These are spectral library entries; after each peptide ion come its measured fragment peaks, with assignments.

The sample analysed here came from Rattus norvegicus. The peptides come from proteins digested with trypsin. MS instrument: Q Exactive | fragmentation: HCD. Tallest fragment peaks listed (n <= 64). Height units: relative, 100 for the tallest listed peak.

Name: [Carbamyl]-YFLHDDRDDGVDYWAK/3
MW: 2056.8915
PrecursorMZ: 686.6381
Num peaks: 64
147.112 50 y1
159.091 100 imm W
173.127 20
175.119 12
179.081 67 a1
197.128 17
200.139 14 y2-H2O
201.122 21 y2-NH3
207.076 62 b1
215.138 32
217.100 19
218.149 46 y2
227.102 35
233.164 14
234.144 16
243.132 39
244.165 16
253.091 12
283.143 48
300.137 23
311.138 19
318.146 22
323.206 15
326.170 17
354.143 40 b2
399.206 13
404.227 20 y3
413.200 12
428.249 14
513.193 31
531.230 34 y13³⁺
566.363 75
567.289 32 y4
568.925 15 y14³⁺
569.740 19
594.729 19
670.299 20 y11²⁺
672.296 25
681.296 14
713.433 32
724.804 30
727.812 38 y12²⁺
737.801 12 b12-NH3²⁺
738.290 22
746.304 31 b12²⁺
754.272 12
773.302 16
786.445 38
794.399 16
796.338 60 y13²⁺
802.427 17
818.354 17
838.401 16 y7
852.876 30 y14²⁺
853.384 43 y14²⁺ iso1
888.333 15
926.417 26 y15²⁺
973.593 40
1025.387 32
1138.479 27
1188.453 13
1246.714 33
1285.542 14
1301.522 13
Confidence in the match: 90%

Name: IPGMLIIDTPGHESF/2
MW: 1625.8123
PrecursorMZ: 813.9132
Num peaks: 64
155.081 31 internal-PG
159.092 16
166.086 6 y1
183.149 15 a2
201.123 8 internal-ID-CO
211.143 11 b2
217.082 7 internal-DT
229.118 6 internal-ID
258.126 10
267.108 12 internal-HE
268.165 21 b3
286.121 75 internal-PGM
292.140 12 internal-PGH
302.152 7 internal-GML
323.207 19
371.211 49 a4
393.188 10 internal-TPGH
399.206 100 b4
421.182 22 internal-PGHE
484.295 32 a5
508.215 16 internal-PGHES
512.290 72 b5
519.219 18 y4
522.234 8
552.795 8
566.365 6
566.794 10
576.240 6 y5
597.382 14 a6
609.840 6
621.301 8
623.334 8 b12²⁺
625.374 28 b6
631.313 9
637.256 11
655.282 13 y6-H2O
673.294 88 y6
674.826 7
675.323 7
687.856 9 b13²⁺
738.452 7 b7
740.398 11
750.340 15
756.330 7 y7-H2O
757.369 12 y14²⁺
774.339 40 y7
837.376 8
838.392 7
839.430 6
853.482 8 b8
863.430 11
871.362 9 y8-H2O
889.368 22 y8
934.510 6
984.443 12 y9-H2O
1002.450 46 y9
1063.539 7
1097.532 7 y10-H2O
1108.606 8 b11
1115.533 32 y10
1164.585 7
1228.626 19 y11
1416.686 14 y13
1513.748 7 y14
Confidence in the match: 99%